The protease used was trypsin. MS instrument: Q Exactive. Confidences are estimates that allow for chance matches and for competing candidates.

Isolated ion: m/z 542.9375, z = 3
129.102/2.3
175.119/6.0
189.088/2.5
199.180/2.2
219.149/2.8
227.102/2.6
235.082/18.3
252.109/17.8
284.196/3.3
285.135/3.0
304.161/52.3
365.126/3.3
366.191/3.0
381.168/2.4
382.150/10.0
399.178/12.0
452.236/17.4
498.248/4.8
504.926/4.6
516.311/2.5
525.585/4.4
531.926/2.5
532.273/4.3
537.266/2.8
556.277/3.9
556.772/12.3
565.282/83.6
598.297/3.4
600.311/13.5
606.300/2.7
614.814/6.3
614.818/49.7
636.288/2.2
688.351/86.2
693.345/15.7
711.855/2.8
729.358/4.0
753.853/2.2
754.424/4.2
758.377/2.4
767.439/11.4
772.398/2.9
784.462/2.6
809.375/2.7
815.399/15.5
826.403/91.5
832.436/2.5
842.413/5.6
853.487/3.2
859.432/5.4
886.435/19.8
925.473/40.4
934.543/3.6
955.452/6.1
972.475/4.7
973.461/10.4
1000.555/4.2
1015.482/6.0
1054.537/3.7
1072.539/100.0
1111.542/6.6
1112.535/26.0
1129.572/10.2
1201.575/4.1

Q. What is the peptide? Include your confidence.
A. NHFVPEAGSRLDER
Chance of being right: 0.99

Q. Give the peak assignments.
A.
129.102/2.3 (?)
175.119/6.0 (y1)
189.088/2.5 (?)
199.180/2.2 (?)
219.149/2.8 (?)
227.102/2.6 (int(PE))
235.082/18.3 (b2-NH3)
252.109/17.8 (b2)
284.196/3.3 (?)
285.135/3.0 (int(HF))
304.161/52.3 (y2)
365.126/3.3 (?)
366.191/3.0 (?)
381.168/2.4 (b3-H2O)
382.150/10.0 (b3-NH3)
399.178/12.0 (b3)
452.236/17.4 (y8(2+))
498.248/4.8 (b4)
504.926/4.6 (y13(3+))
516.311/2.5 (?)
525.585/4.4 (?)
531.926/2.5 (?)
532.273/4.3 (y4)
537.266/2.8 (precursor-NH3(3+))
556.277/3.9 (y10-H2O(2+))
556.772/12.3 (y10-NH3(2+))
565.282/83.6 (y10(2+))
598.297/3.4 (int(PEAGSR))
600.311/13.5 (?)
606.300/2.7 (y11-NH3(2+))
614.814/6.3 (?)
614.818/49.7 (y11(2+))
636.288/2.2 (?)
688.351/86.2 (y12(2+))
693.345/15.7 (?)
711.855/2.8 (?)
729.358/4.0 (?)
753.853/2.2 (?)
754.424/4.2 (?)
758.377/2.4 (y6-NH3)
767.439/11.4 (?)
772.398/2.9 (?)
784.462/2.6 (?)
809.375/2.7 (?)
815.399/15.5 (y7-NH3)
826.403/91.5 (?)
832.436/2.5 (?)
842.413/5.6 (?)
853.487/3.2 (?)
859.432/5.4 (?)
886.435/19.8 (y8-NH3)
925.473/40.4 (?)
934.543/3.6 (?)
955.452/6.1 (?)
972.475/4.7 (?)
973.461/10.4 (?)
1000.555/4.2 (?)
1015.482/6.0 (y9-NH3)
1054.537/3.7 (?)
1072.539/100.0 (?)
1111.542/6.6 (y10-H2O)
1112.535/26.0 (y10-NH3)
1129.572/10.2 (?)
1201.575/4.1 (?)